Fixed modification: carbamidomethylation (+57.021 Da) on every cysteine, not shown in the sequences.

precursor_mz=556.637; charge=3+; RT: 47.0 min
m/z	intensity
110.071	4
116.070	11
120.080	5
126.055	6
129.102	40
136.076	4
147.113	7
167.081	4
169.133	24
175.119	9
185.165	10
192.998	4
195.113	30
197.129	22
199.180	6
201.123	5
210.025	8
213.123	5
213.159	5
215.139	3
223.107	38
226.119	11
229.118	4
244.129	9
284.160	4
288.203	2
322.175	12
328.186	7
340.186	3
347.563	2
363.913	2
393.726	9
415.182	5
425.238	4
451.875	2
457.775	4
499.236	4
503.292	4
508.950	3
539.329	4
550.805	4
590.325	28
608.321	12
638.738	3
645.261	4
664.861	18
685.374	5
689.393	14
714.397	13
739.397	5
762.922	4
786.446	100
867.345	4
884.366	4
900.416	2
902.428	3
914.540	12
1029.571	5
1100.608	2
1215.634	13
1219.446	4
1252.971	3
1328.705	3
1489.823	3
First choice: [Acetyl]-TPVIDADKPVSSQLR, near certain
PTMs: acetylation on the N-terminus
Formula: C72H122N20O25
Theoretical neutral mass: 1666.8890 Da
Share of listed intensity explained: 70%
Protein: Cytoplasmic dynein 1 heavy chain 1 (DYNC1H1, Q14204)
Taxon: Homo sapiens
Measured neutral mass: 1666.889 Da
Residues the ladder does not order: S12-Q13
Fragment ions: y1 = 175.119, y2 = 288.203, y4 = 503.292, y5 = 590.325, y6 = 689.393, y7 = 786.446, y7(2+) = 393.726, y8 = 914.540, y8(2+) = 457.775, y9 = 1029.571, y10 = 1100.608, y10(2+) = 550.805, y11 = 1215.634, y11(2+) = 608.321, y12 = 1328.705, y12(2+) = 664.861, y13(2+) = 714.397, y14(2+) = 762.922, y14(3+) = 508.950, b3 = 340.186, b2-18 = 223.107, b3-18 = 322.175, a1 = 116.070, a2 = 213.123, int. PV-28 = 169.133, int. VI-28 = 185.165, int. PV = 197.129, int. ID-28 = 201.123, int. VI = 213.159, int. ID = 229.118, int. DK = 244.129, int. PVS = 284.160, int. VID = 328.186, int. IDAD = 415.182, int. PVID = 425.238

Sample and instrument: Sampled organism(s): Homo sapiens. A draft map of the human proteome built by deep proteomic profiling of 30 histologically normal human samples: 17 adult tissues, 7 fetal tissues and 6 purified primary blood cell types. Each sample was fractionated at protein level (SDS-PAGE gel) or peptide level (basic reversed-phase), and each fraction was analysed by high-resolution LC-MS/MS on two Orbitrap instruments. Sample conditions: clinical group: histologically normal; time: adult; material: ovary; extract: SDS-PAGE gel protein fractionation; method: gel fractionation, LTQ Orbitrap Elite; fraction: 03. The peptides come from proteins digested with trypsin. The spectra were recorded with HCD fragmentation.